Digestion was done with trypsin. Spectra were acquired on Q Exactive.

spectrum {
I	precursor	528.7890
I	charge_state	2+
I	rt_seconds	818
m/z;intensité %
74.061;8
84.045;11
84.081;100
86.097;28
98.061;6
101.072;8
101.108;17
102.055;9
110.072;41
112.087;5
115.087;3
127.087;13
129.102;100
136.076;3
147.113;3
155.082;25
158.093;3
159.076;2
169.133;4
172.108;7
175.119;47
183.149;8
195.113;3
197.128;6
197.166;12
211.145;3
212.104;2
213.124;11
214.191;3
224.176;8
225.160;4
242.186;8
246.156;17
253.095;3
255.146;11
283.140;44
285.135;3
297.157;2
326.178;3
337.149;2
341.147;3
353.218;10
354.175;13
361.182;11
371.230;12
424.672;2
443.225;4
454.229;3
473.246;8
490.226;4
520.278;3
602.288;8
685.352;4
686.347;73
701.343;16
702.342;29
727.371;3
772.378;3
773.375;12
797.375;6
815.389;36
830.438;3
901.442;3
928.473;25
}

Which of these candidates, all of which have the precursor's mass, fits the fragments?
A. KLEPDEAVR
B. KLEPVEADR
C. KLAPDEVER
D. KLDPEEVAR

B, which is KLEPVEADR.

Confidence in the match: 0.99
Marked peaks:
84.045 imm(E-H2O)
84.081 imm(K-NH3)
86.097 imm(L/I)
101.108 a1+
102.055 imm(E)
112.087 imm(R-NH3)
158.093 y1-NH3+
175.119 y1+
214.191 a2+
224.176 b2-H2O+
225.160 b2-NH3+
242.186 b2+
353.218 b3-H2O+
361.182 y3+
371.230 b3+
490.226 y4+
520.278 parent-NH3++
686.347 y6+
797.375 y7-H2O+
815.389 y7+
928.473 y8+